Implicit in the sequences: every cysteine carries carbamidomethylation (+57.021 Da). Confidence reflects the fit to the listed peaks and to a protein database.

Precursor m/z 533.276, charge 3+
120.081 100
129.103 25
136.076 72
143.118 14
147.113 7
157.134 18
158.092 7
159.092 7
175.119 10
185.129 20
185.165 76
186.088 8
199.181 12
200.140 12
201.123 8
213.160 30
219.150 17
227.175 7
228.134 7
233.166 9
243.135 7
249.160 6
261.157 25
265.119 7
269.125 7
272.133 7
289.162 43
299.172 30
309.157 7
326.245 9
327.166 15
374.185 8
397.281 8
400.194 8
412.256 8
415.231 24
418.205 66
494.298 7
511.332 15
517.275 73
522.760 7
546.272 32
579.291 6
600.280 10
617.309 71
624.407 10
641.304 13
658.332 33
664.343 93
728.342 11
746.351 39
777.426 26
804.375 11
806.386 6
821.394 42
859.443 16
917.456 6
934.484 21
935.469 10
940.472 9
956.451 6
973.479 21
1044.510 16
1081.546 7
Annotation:
175.12  y1 +R
289.16  y3 +GG
418.21  y4 +E
517.28  y5 +V
664.34  y6 +F
777.43  y7 +L
658.33  b6
821.39  b7 +Y
934.48  b8 +L
1081.55  b9 +F
158.09  y1-NH3
272.13  y3-NH3
400.19  y4-H2O
641.30  b6-NH3
804.38  b7-NH3
917.46  b8-NH3
269.13  int(PNG)
120.08  imm F
136.08  imm Y
Putative peptide: KNPNGFYLFVEGGR
Chance of being right: 0.99
Modified residues: none; Formula: C74H108N20O20; Theoretical neutral mass: 1596.8049 Da; Matched intensity: 47%; Protein match: alkaline phosphatase (alpi.2, Q4QRJ9); Measured neutral mass: 1596.806 Da

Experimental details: Sample from Danio rerio. Conditions of this sample: material: gastrointestinal tract. The digesting enzyme was trypsin. Fragmentation: HCD; instrument: Q Exactive HF.